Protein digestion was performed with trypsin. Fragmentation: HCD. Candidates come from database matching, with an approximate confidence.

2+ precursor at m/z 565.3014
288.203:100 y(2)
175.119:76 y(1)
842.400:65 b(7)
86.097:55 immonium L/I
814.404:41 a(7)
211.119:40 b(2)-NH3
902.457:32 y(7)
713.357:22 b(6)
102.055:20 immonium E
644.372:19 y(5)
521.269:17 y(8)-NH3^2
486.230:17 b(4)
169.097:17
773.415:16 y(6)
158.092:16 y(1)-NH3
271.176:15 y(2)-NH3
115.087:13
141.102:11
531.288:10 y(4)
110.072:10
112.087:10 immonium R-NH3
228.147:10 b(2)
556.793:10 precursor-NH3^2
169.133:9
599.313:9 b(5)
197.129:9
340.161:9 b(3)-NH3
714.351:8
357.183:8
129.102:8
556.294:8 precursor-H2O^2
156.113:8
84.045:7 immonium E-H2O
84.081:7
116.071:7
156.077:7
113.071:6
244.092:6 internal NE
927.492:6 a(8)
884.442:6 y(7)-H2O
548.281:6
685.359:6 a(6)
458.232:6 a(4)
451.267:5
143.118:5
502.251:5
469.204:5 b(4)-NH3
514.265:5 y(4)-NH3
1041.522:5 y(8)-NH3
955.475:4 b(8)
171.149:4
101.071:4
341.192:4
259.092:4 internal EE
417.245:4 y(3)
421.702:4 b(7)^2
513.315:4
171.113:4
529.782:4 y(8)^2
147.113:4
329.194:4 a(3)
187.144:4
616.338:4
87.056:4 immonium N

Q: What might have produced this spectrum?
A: AREELNEIR (confidence 99%)

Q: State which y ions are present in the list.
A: y1, y2, y3, y4, y5, y6, y7 and y8.

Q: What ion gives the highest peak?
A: Peak m/z 288.203 -> y(2): the last 2 residues (IR), charge 1+.

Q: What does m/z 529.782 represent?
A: The m/z 529.782 peak is y(8)^2, meaning the last 8 residues (REELNEIR), charge 2+.

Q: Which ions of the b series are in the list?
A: b2, b4, b5, b6, b7 and b8.